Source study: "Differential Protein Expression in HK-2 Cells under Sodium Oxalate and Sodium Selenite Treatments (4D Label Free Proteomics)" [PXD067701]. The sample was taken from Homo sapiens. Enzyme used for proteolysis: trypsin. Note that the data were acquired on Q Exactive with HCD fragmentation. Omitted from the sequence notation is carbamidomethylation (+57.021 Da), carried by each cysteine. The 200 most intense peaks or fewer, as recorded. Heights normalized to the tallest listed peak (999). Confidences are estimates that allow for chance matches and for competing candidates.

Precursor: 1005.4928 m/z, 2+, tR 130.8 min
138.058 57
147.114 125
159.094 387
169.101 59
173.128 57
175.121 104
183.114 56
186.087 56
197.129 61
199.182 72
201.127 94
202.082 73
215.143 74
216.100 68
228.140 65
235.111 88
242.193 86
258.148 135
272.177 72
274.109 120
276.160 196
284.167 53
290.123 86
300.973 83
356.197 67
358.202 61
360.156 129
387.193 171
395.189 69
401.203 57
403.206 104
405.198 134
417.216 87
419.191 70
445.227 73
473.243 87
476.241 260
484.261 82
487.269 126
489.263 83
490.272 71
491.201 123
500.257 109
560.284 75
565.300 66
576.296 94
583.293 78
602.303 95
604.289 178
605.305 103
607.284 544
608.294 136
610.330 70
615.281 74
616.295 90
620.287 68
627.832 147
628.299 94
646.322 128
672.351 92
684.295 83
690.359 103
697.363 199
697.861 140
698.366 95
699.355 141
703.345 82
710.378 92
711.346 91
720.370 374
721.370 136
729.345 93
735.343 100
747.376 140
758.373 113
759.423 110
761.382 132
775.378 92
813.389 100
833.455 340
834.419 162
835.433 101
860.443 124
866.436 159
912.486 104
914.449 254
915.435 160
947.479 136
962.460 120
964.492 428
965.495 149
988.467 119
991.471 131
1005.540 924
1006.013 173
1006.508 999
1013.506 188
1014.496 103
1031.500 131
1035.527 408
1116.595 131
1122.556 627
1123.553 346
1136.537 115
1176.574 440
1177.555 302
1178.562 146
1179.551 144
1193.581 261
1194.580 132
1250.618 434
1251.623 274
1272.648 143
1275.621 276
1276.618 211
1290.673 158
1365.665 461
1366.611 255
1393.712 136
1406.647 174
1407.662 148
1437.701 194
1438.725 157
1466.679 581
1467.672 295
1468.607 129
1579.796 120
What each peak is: {"175.121": "y1 +R", "487.269": "y5", "602.303": "y6 +D", "699.355": "y7 +P", "813.389": "y8 +N", "914.449": "y9 +T", "1013.506": "y10 +V", "1176.574": "y11 +Y", "1275.621": "y12 +V", "1406.647": "y13 +M", "491.201": "b4", "604.289": "b5 +L", "1276.618": "y12 isotope", "1407.662": "y13 isotope"}
Interpretation: MPFDLMVYVTNPDGSPAR (90%)
Theoretical neutral mass: 2008.9387 Da | Error: +16.1 ppm | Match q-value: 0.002 | From protein: Complement C3 (C3, Q2UVX4) | Organism: Bos taurus | Order taken from the database: M1-D4, G14-A17